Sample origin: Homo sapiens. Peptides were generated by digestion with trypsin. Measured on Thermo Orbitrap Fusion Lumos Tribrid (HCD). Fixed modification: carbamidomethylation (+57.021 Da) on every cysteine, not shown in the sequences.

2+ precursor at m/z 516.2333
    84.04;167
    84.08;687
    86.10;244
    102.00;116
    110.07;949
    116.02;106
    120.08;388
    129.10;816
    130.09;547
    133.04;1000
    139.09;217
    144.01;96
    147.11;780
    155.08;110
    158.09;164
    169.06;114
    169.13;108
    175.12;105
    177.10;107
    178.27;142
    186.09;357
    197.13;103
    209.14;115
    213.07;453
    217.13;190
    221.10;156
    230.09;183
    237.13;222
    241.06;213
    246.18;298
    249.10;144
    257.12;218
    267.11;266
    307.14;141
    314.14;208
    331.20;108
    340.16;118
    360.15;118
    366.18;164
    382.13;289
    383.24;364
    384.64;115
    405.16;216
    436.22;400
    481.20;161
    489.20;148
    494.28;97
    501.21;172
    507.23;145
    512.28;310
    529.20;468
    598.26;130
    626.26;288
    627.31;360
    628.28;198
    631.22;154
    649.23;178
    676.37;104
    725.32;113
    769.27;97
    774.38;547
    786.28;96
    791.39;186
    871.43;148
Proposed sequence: CPFDEHVK [firm]
Mods: only the fixed ones | Theoretical neutral mass: 1030.4542 Da | Mass error: -2.1 ppm | Matched intensity: 70% | Bonds covered: 7 of 7 | Specificity: one end was not made by the enzyme
Annotated peaks:
imm. E-H2O	84.04
imm. K-NH3	84.08
imm. H	110.07
imm. F	120.08
y1-H2O	129.10
y1-NH3	130.09
a1	133.04
y1	147.11
internal HV-CO	209.14
a2	230.09
internal HV	237.13
y2	246.18
internal EH-H2O	249.10
internal EH	267.11
internal EHV	366.18
internal DEH	382.13
y3	383.24
b6-H2O 2+	384.64
b3	405.16
y7 2+	436.22
internal DEHV	481.20
internal PFDE	489.20
y4-H2O	494.28
precursor-H2O 2+	507.23
y4	512.28
internal FDEH	529.20
internal PFDEH	626.26
y5	627.31
b5-H2O	631.22
b5	649.23
internal PFDEHV	725.32
y6	774.38
b6	786.28
y7	871.43